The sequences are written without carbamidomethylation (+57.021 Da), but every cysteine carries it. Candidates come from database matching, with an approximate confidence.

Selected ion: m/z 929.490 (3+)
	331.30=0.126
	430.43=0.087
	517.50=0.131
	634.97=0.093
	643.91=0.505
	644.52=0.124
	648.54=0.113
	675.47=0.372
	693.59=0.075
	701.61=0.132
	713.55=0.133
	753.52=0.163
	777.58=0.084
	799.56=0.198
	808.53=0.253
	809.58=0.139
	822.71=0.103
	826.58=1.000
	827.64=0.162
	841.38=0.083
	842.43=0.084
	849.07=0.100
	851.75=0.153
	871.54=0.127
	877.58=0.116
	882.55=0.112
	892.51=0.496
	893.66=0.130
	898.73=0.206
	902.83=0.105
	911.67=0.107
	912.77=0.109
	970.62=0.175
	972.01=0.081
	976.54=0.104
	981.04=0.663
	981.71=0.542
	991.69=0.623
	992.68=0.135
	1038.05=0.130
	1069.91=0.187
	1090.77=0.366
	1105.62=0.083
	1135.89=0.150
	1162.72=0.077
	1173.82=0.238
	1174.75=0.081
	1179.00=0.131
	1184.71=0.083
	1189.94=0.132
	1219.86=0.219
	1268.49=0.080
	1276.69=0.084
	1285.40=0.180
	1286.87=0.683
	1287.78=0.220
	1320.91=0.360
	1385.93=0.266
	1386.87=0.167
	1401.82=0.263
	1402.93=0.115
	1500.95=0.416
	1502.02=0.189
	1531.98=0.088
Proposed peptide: EIADGLNIPSYIVDPVVVDEMSVLAK
Estimated confidence: confident, 99%
Other candidates: -
Modified residues: none
Theoretical neutral mass: 2785.4459 Da
Bond coverage: 15 of 25
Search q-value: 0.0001
Observed mass: 2785.448 Da
Residues whose order the peaks leave open: E1-N7, P9-Y11, I12-V13, D14-P15
Peaks accounted for: b8 826.58 | y12 or b12 1286.87 | y18^2 981.04 | y9 991.69 | y12^2 or b12^2 643.91 | y8 892.51 | y14 or b14 1500.95 | y10 1090.77 | b25^2 1320.91 | b13 1385.93 | y13 1401.82 | b8-H2O 808.53 | b11 1173.82 | b23-H2O^2 1219.86 | b17^2 898.73 | b15^2 799.56 | b24^2 1285.40 | b13 13C 1386.87 | b8 13C 827.64 | b21^2 1135.89 | b7 713.55 | y11 1189.94 | y13^2 701.61 | y5 517.50 | y8 13C 893.66 | y19^2 1038.05 | y3 331.30 | y13 13C 1402.93 | y6 648.54 | b16^2 849.07 | y4 430.43 | y7 777.58 | b11 13C 1174.75 | b13^2 693.59

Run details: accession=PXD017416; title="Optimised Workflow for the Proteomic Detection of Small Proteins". Species of origin: Bacillus subtilis subsp. subtilis str. 168. Protease for the digest: trypsin. Fragment ions were generated by CID. Expect fragment mass errors of up to 0.5 m/z.